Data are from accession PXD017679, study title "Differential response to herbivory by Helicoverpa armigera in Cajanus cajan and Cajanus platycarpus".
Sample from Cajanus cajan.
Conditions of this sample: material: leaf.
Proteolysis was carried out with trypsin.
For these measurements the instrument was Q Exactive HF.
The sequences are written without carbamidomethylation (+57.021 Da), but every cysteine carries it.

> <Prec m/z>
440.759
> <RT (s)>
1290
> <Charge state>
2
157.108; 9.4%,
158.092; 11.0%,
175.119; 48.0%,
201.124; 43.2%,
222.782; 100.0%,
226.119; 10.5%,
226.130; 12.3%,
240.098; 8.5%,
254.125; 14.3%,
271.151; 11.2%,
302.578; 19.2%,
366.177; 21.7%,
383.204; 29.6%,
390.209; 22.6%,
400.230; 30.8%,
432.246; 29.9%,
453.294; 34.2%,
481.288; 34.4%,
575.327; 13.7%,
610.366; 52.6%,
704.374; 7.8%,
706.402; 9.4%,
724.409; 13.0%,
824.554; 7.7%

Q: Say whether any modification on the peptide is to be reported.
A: No, none to report.

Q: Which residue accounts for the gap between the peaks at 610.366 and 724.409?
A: Subtraction gives 114.043, which matches the residue mass of asparagine (N) (114.043).

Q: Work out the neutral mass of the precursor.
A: In daltons, 879.503, from (m/z − 1.00728) × 2.

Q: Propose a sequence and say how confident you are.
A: RNPIPQR
Match probability: 0.99

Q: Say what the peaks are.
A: y5 610.366, y1 175.119, b4 481.288, a4 453.294, y3 400.230, p-17^2+ 432.246, y3-17 383.204, b2-17 254.125, y6 724.409, b2 271.151, y1-17 158.092, int. PQ 226.119, b6 706.402, y1-18 157.108

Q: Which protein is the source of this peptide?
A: Cytochrome c oxidase subunit 2 (KK1_031070, A0A151RXJ7), residues 201 to 207.

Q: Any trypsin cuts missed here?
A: After R1; 1 in total.